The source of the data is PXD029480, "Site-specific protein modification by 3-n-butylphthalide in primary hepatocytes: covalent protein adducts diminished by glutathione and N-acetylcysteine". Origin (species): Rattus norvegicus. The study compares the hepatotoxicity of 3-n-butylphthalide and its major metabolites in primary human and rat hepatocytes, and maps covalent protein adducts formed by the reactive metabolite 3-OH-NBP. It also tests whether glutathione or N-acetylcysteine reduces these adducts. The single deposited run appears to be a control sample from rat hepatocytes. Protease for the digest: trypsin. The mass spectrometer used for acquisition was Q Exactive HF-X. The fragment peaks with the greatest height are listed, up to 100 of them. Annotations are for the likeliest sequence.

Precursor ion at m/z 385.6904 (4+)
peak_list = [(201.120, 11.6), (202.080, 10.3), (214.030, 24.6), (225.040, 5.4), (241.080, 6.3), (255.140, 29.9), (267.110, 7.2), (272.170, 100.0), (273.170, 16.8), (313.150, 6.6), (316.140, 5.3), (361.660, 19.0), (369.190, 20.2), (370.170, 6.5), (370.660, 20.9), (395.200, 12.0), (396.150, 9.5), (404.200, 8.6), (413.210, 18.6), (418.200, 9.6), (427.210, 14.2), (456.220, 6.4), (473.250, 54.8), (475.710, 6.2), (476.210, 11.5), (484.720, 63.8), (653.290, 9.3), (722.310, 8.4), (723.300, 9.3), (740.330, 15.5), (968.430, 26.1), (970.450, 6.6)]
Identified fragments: y2 +PR = 272.170, y4 +SN = 473.250, b3 +KEH = 395.200, b5 +EE = 653.290, b6 +S = 740.330, b6 2+ = 370.660, b7 2+ +L = 427.210, b8 +D = 968.430, b8 2+ = 484.720, y3-NH3 = 369.190, y4-NH3 = 456.220, b6-H2O = 722.310, b6-NH3 = 723.300, b6-H2O 2+ = 361.660, b7-H2O 2+ = 418.200, b8-H2O 2+ = 475.710, b8-NH3 2+ = 476.210, internal-EH = 267.110, internal-EHE = 396.150
Matches:
#1 KEHEESLDVSNPR	99%
PTMs: none
Chemical formula: C63H102N20O25
Theoretical neutral mass: 1538.7325 Da
Precursor mass error: -0.0 ppm
Bonds covered: 7 of 12
Cleavage: one end was not made by the enzyme